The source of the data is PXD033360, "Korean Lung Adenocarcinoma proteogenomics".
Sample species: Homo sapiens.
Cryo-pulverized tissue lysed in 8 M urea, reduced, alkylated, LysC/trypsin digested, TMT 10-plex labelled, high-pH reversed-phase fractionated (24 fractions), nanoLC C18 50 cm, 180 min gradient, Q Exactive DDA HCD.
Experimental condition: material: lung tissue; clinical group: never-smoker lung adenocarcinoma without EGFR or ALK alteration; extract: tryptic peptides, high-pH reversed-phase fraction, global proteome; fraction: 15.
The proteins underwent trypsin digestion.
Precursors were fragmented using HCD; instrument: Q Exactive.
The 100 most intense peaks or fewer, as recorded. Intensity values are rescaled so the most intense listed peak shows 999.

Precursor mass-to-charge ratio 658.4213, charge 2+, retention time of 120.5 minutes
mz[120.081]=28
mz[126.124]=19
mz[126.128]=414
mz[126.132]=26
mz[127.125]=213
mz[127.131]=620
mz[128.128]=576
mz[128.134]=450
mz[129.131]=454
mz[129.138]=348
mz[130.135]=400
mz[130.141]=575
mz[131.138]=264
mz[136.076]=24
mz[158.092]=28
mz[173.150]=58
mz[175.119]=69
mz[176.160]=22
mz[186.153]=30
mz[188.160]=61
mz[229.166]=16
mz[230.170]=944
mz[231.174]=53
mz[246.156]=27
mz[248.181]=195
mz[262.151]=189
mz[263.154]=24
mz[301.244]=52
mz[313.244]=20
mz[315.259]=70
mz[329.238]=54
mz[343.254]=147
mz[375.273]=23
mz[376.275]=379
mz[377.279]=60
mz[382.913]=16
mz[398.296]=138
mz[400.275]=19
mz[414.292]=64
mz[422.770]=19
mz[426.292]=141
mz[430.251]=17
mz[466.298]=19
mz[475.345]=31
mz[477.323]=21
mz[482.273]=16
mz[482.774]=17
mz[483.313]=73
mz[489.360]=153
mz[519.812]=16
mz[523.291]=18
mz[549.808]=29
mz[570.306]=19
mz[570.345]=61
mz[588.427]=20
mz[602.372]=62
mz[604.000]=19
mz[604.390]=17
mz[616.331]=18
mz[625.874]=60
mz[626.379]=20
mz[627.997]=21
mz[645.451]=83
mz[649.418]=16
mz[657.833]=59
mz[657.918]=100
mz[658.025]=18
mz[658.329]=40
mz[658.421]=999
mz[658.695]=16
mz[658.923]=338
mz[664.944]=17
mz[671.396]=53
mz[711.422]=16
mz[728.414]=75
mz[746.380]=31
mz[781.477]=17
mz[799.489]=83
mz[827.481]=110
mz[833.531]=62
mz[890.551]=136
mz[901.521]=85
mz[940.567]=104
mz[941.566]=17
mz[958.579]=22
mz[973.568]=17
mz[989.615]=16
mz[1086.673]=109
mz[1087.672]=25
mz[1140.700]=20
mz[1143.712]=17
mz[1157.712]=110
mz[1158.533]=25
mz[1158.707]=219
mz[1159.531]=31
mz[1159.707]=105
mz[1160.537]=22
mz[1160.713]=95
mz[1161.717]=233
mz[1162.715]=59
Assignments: [(126.124, "tag reporter"), (126.128, "tag reporter"), (126.132, "tag reporter"), (127.125, "tag reporter"), (127.131, "tag reporter"), (128.128, "tag reporter"), (128.134, "tag reporter"), (129.131, "tag reporter"), (129.138, "tag reporter"), (130.135, "tag reporter"), (130.141, "tag reporter"), (131.138, "tag reporter"), (230.170, "tag ion"), (231.174, "tag ion 13C"), (376.275, "y1"), (377.279, "y1 13C"), (398.296, "a2"), (426.292, "b2"), (483.313, "b3"), (489.360, "y2"), (570.345, "b4"), (588.427, "y3"), (645.451, "y4"), (649.418, "precursor-18(2+)"), (658.421, "precursor(2+)"), (658.923, "precursor(2+) 13C"), (671.396, "b5"), (728.414, "b6"), (799.489, "a7"), (827.481, "b7"), (833.531, "y6"), (890.551, "y7"), (940.567, "b8"), (941.566, "b8 13C"), (989.615, "y8")]
Peptide matches: {"[+229.1629]-PVGSTGVIK[+229.1629]": "99%"}
Mods: a TMT 6/10/11-plex tag on the N-terminus and a TMT 6/10/11-plex tag on K9
Theoretical neutral mass: 1314.8277 Da
Bonds covered: 8 of 8
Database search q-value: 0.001
Protein: PDZ and LIM domain protein 5 (PDLIM5, Q96HC4)
Protein positions: 351-359